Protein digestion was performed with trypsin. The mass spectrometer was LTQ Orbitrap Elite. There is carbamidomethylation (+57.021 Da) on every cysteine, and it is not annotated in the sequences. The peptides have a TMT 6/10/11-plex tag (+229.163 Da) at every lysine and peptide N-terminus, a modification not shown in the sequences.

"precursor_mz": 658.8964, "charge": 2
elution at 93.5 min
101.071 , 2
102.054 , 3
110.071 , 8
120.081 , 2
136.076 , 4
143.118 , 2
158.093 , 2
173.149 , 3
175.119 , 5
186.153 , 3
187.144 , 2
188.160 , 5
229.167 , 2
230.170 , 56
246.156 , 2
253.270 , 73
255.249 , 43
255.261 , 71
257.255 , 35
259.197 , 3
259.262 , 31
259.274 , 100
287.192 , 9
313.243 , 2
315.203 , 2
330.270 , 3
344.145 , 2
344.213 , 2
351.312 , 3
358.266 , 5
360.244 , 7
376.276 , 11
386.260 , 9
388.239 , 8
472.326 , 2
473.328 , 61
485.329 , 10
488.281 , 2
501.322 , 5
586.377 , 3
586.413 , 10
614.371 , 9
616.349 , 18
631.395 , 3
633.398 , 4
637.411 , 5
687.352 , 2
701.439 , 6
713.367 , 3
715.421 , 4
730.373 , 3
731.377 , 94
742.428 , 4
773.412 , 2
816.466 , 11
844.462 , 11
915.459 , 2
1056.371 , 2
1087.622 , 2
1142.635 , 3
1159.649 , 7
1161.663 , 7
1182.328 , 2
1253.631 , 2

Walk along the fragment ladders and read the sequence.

For the precursor at m/z 658.8964 in charge state 2+, the neutral mass is 1315.778 Da.

Stepping through the y ions from the C-terminus, beginning from water plus a proton (19.018):
y1 376.276: +357.258 = K(+229.16)
y2 473.328: +97.052 = P
y3 586.413: +113.085 = L/I
y4 701.439: +115.026 = D
y5 816.466: +115.027 = D
From the last y ion up to MH+: 500.32 = residues left unassigned

Take a proton (1.007) as the start and read the b series from the N-terminus:
b1 287.192: +286.185 = G with the terminal +229.16
b2 388.239: +101.047 = T
b3 501.322: +113.083 = L/I
b4 616.349: +115.027 = D
b5 731.377: +115.028 = D
b6 844.462: +113.085 = L/I
From the final b ion to the whole peptide (MH+ minus water): 454.31 = possibly K(+229.16) + P (order not shown)

Peptide match GTIDDIPK; calc. mass 1315.775 Da. Telling L from I takes more than these masses.

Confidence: high
Peak labels: 731.377 b5; 473.328 y2; 230.170 intact tag; 616.349 b4; 844.462 b6; 376.276 y1; 816.466 y5; 586.413 y3; 287.192 b1; 388.239 b2; 360.244 a2; 701.439 y4; 358.266 y1-18; 501.322 b3; 259.197 a1; 713.367 b5-18; 344.145 int. IDD